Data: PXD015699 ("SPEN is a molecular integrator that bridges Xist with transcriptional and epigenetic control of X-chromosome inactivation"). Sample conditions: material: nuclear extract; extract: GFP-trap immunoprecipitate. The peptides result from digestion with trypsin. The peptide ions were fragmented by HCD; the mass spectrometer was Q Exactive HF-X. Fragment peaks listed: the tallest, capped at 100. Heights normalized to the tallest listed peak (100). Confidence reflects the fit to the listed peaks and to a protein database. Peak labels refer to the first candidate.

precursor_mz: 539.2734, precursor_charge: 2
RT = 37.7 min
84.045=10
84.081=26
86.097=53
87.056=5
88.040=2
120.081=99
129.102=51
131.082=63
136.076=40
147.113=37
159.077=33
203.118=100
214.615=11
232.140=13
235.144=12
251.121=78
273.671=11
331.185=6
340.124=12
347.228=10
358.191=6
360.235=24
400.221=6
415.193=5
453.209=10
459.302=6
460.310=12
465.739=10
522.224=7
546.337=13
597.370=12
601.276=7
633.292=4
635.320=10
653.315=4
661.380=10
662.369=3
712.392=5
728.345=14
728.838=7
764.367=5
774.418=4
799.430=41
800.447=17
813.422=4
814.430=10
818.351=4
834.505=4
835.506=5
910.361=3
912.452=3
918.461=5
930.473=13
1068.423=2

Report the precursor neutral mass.
1076.532 Da [(m/z − 1.00728) × 2].

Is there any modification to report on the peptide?
No modifications to list.

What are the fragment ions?
imm. K-NH3 at 84.08; imm. L/I at 86.10; imm. D at 88.04; imm. F at 120.08; y1-H2O at 129.10; y1 at 147.11; a2 at 251.12; int(SDH) at 340.12; y3 at 347.23; y7^2 at 400.22; int(SDHL) at 453.21; y4 at 460.31; y8^2 at 465.74; y5 at 597.37; y6 at 712.39; y7 at 799.43; b7 at 818.35; y8-H2O at 912.45; y8 at 930.47

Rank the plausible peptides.
FMSDHLSIK - 0.99

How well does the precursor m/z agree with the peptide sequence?
A theoretical m/z of 539.2735 puts the error at -0.2 ppm.

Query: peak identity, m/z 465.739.
The signal at m/z 465.739 is annotated y8^2: the last 8 residues (MSDHLSIK), charge 2+.

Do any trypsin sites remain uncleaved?
Missed cleavages: none.

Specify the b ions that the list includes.
b7.